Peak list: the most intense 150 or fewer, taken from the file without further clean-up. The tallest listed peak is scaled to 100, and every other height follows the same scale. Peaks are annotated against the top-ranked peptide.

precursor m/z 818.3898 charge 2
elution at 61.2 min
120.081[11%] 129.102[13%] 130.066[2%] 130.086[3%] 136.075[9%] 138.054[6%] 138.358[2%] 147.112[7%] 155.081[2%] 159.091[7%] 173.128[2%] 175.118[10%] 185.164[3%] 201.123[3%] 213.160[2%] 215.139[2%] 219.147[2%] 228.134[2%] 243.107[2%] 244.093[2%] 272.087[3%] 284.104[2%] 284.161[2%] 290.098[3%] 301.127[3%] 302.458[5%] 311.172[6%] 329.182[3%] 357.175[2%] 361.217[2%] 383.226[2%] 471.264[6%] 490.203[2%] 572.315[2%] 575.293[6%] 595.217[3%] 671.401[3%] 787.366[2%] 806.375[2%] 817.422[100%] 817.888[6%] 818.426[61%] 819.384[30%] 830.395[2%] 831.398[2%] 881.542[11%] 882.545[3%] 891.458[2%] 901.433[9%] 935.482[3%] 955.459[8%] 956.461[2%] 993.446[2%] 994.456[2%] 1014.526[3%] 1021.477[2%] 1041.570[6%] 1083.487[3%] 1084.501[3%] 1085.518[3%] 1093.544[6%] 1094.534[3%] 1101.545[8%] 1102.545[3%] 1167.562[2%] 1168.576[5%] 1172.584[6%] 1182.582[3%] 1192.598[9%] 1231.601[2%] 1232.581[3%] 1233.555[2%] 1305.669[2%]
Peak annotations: y1 (175.118), y4 (471.264), y5 (572.315), y7 (830.395), y8 (901.433), y9 (1014.526), y10 (1101.545), y11 (1172.584), b2 (301.127), b7 (806.375), b2-NH3 (284.104), imm Y (136.075), imm W (159.091), y7 13C (831.398), y10 13C (1102.545)
First choice: WNYASLAEETPAQR, 99%
Mods: none; Molecular formula: C72H106N20O24; Precursor error: -2.3 ppm; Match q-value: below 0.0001; Protein: Uncharacterized protein (100113530, A0A7M7M2Q3); Position in protein: 44-57; Organism: Nasonia vitripennis; Precursor neutral mass: 1634.765 Da
Probable second peptide in the scan: AM[Oxidation]DNFC[Carbamidomethyl]PLGPAVVTK (2+, m/z 818.40): y1 (147.112), b5 (595.217), y7 (671.401), y9 (881.542), y10 (1041.570)

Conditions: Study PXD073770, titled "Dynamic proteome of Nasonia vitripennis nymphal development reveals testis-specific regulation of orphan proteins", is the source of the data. Sample from Nasonia vitripennis. The proteins underwent trypsin digestion. The mass spectrometer was Q Exactive HF.